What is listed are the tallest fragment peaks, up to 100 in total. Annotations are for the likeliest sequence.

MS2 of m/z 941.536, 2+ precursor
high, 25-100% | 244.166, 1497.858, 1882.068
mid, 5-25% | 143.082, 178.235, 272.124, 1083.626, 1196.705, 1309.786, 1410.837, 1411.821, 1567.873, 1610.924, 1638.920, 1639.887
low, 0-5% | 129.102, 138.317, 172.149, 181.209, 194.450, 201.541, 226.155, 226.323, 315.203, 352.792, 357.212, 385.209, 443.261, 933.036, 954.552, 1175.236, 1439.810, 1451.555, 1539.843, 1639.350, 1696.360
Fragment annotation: 244.166: y2+, 315.203: y3+, 443.261: y5+, 1083.626: y10+, 1196.705: y11+, 1309.786: y12+, 1410.837: y13+, 1497.858: y14+, 143.082: b2+, 272.124: b3+, 385.209: b4+, 1439.810: b13+, 1567.873: b15+, 1638.920: b16+, 129.102: y1-H2O+, 226.155: y2-H2O+, 357.212: a4+, 1411.821: a13+, 1610.924: a16+, 933.036: precursor-NH3++, 1882.068: precursor+
Matches:
1. AAEISTILEERILGAAPK - 99%
Mods: none
Calculated mass: 1881.0571 Da
Share of listed intensity explained: 85%
Cleavages seen: 10 of 17
Observed mass: 1881.057 Da
Order taken from the database: E9-L13, G14-A15, P17-K18

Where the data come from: Organisms in this study: Spodoptera frugiperda and Trichoplusia ni. The proteins underwent trypsin digestion. Fragments with a clear isotope pattern were recalculated as singly charged ions.